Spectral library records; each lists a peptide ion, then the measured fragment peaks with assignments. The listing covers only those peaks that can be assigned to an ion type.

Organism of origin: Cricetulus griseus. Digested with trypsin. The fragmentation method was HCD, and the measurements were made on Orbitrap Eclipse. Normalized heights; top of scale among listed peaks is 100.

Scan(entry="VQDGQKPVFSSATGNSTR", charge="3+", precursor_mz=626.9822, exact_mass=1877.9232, mzs=[635.311,1223.601,534.264,826.406,793.381,880.413,228.134,706.348,1027.481,817.894,211.108,768.892,301.115,817.400,175.119,852.457,477.241,1205.592,200.139,343.162,999.522,676.352,388.189,775.372,528.242,472.293,890.435], intensities=[100.0,84.5,68.0,65.5,58.4,57.6,48.2,44.6,29.1,24.7,23.5,20.3,19.0,18.2,16.9,14.1,11.7,11.3,10.9,10.8,10.4,10.1,8.8,8.8,8.1,8.1,8.1], annotation=["y6","y12","y5","y16^2","y8","y9","b2","y7","y10","y16-17^2","b2-17","y15^2","QDG internal","y16-18^2","y1","b8","y4","y12-18","a2","b3","b9","y13^2","y8-18^2","y8-18","b5","KPVF internal","y17^2"])
Assignment confidence: secure, 99%

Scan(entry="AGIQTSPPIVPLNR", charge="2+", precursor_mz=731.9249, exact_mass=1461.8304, mzs=[905.558,499.299,992.590,1093.638,453.282,242.150,808.505,540.279,211.144,175.119,370.209,183.149,598.368], intensities=[100.0,32.3,29.7,22.9,18.1,12.6,11.5,11.3,9.9,8.0,6.7,5.9,5.6], annotation=["y8","y4","y9","y10","y8^2","b3","y7","b6-18","PI internal","y1","b4","PI-28 internal","y5"])
Assignment confidence: secure, 99%

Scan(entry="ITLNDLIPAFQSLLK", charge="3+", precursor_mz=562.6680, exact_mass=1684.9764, mzs=[903.530,452.269,735.441,557.294,806.479,343.162,652.367,670.377,539.283,653.357,444.209,456.246,147.113,141.102,169.097,642.382,215.139,588.370,540.272,644.341,460.314,316.167,230.077,531.258], intensities=[100.0,96.5,29.8,28.7,20.0,19.0,17.8,17.4,15.2,9.9,9.3,8.6,8.5,8.4,8.0,6.8,6.2,5.9,5.7,5.4,4.5,4.0,3.7,3.2], annotation=["y8","y8^2","y6","b5","y7","LND internal","b6-18","b6","b5-18","b6-17","TLND internal","LNDL internal","y1","PA-28 internal","PA internal","a6","b2","y5","b5-17","PAFQSL internal","y4","PAF internal","ND internal","PAFQS internal"])
Assignment confidence: secure, 99%

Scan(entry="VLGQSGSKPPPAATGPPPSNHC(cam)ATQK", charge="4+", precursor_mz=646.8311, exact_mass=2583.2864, mzs=[618.793,185.165,1139.521,791.383,213.160,914.441,1042.469,570.266,729.690,697.827,817.389,1236.572,609.964,1122.488,865.914,186.087,978.495,733.345,577.948,1293.594,577.614,700.680,171.113,521.740,768.862,905.934,724.348,398.240,545.268], intensities=[100.0,88.6,58.8,53.4,48.4,41.0,32.6,32.5,29.0,24.5,23.7,20.4,20.2,17.3,16.5,14.9,13.5,12.7,10.8,9.3,9.0,9.0,8.9,8.5,8.4,8.1,7.7,7.5,7.2], annotation=["y11^2","a2","y10","y24^3","b2","y18^2","y9","y10^2","y22^3","y13^2","y16^2","y11","y18^3","y10-17","y17^2","GQ internal","y19^2","y14^2","y17^3 iso1","y12","y17^3","y21^3","LG internal","y9^2","y15^2","y18-17^2","y14-18^2","b4","y16^3"])
Assignment confidence: secure, 99%

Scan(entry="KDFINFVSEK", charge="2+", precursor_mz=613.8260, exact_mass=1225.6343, mzs=[129.102,1098.549,983.522,147.113,605.312,363.188,723.370,120.081,836.454,226.119,130.086,244.130,228.135,375.202,609.325,604.826,258.145,462.257,200.140], intensities=[100.0,66.9,47.5,42.2,40.2,39.5,37.3,30.5,22.7,20.6,19.1,18.6,13.9,13.6,13.5,12.9,12.8,11.8,10.9], annotation=["y1-18","y9","y8","y1","precursor-17^2","y3","y6","Imm-F","y7","b2-18","y1-17","b2","IN internal","FIN internal","y5","precursor-18^2","y2-18","y4","IN-28 internal"])
Assignment confidence: secure, 99%